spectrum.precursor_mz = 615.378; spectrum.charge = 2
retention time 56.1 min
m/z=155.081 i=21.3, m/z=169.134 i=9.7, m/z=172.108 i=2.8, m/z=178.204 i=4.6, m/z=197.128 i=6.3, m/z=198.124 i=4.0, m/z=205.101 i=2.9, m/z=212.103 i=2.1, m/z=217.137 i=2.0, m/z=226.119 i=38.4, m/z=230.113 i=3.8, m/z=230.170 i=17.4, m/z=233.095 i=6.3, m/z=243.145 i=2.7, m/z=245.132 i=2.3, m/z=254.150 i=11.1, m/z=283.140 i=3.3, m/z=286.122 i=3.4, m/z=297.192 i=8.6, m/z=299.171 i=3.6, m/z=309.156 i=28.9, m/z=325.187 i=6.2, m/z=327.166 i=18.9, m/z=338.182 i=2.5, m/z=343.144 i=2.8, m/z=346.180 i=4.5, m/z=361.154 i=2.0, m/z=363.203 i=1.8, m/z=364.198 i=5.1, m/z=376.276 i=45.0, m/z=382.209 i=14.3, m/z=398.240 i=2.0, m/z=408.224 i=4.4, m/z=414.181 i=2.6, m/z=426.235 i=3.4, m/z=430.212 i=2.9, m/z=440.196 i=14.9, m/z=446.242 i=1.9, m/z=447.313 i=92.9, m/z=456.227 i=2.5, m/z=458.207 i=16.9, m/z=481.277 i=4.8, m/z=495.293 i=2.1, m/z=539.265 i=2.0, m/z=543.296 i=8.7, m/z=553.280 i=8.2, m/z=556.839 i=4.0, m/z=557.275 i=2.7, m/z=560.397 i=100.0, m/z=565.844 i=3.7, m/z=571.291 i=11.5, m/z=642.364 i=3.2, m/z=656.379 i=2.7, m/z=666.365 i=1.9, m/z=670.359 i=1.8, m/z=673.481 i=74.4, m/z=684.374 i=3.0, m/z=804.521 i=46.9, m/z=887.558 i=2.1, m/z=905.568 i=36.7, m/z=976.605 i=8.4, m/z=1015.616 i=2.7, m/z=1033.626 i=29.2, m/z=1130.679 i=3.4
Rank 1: VPGATMLLAK(+229.16) (99%)
Theoretical neutral mass: 1228.7416 Da | Intensity explained: 83% | Bond coverage: 9 of 9 | Protein: Methylmalonate-semialdehyde/malonate-semialdehyde dehydrogenase [acylating], mitochondrial (Aldh6a1, Q9EQ20) | Position in protein: 214-223 | Order not shown by the fragments: none
Peak annotations:
| m/z | ion |
|---|---|
| 376.276 | y(1)+ +K(+229.16) |
| 447.313 | y(2)+ +A |
| 560.397 | y(3)+ +L |
| 673.481 | y(4)+ +L |
| 804.521 | y(5)+ +M |
| 905.568 | y(6)+ +T |
| 976.605 | y(7)+ +A |
| 1033.626 | y(8)+ +G |
| 1130.679 | y(9)+ +P |
| 565.844 | y(9)++ |
| 197.128 | b(2)+ +VP |
| 254.150 | b(3)+ +G |
| 325.187 | b(4)+ +A |
| 426.235 | b(5)+ +T |
| 557.275 | b(6)+ +M |
| 670.359 | b(7)+ +L |
| 887.558 | y(6)-H2O+ |
| 1015.616 | y(8)-H2O+ |
| 556.839 | y(9)-H2O++ |
| 408.224 | b(5)-H2O+ |
| 539.265 | b(6)-H2O+ |
| 169.134 | a(2)+ |
| 297.192 | a(4)+ |
| 398.240 | a(5)+ |
| 642.364 | a(7)+ |
| 155.081 | PG internal |
| 205.101 | TM-CO internal |
| 212.103 | GAT-H2O internal |
| 217.137 | ML-CO internal |
| 226.119 | PGA internal |
| 230.113 | GAT internal |
| 233.095 | TM internal |
| 245.132 | ML internal |
| 327.166 | PGAT internal |
| 346.180 | TML internal |
| 361.154 | GATM internal |
| 458.207 | PGATM internal |
| 571.291 | PGATML internal |
| 230.170 | whole tag |

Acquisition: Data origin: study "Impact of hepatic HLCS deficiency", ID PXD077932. The sample was sourced from Mus musculus. Experimental condition: run type: fraction series; material: liver; genotype: Hlcs floxed; time: 24 h fasted; tmt mix: eGFP-injected control and iCre-injected Hlcs liver knockout; fraction: 7. Digest: trypsin. MS2 spectra: HCD, acquired on Orbitrap Fusion Lumos.